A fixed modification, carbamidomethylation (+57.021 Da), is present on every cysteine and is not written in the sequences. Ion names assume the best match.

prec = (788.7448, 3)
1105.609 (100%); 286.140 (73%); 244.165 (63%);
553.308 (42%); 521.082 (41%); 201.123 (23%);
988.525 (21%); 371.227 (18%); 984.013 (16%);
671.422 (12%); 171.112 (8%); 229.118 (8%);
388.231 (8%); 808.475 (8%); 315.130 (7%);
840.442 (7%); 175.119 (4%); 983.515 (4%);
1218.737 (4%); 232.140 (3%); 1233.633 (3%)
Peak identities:
* 1105.609 = y11
* 286.140 = b3
* 553.308 = y11++
* 201.123 = int(IS)
* 671.422 = y7
* 171.112 = b2
* 229.118 = int(DI)
* 388.231 = y4
* 808.475 = y8
* 315.130 = int(NEA)
* 840.442 = y16++
* 175.119 = y1
* 983.515 = y19++
* 232.140 = y2
Assignment: LGDISAQFNEALPEAHGLIGVGR - good, 90%
Mods: none
Chemical formula: C104H166N30O33
Monoisotopic mass: 2363.2234 Da
Precursor error: -4.6 ppm
Share of listed intensity explained: 65%
Backbone bonds with an ion: 10 of 22
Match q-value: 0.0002
Source protein: 2-ketoaldonate reductase / hydroxypyruvate/glyoxylate reductase (ghrB, Q88NF1)
Residues: 32-54
Protein's organism: Pseudomonas putida
Order not fixed by the main ion series: L1-G2, S5-Q7, F8-L12, P13-A15, G17-I19, G20-V21

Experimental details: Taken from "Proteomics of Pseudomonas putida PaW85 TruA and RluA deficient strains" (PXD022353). Material from Pseudomonas putida KT2440 was analysed. Recorded for this sample: strain: PaW85 (KT2440 isogenic); material: whole cells; genotype: rluA deletion; medium: M9 glucose + casamino acids; time: mid-log phase. The protease used was trypsin. The mass spectrometer was LTQ Orbitrap XL.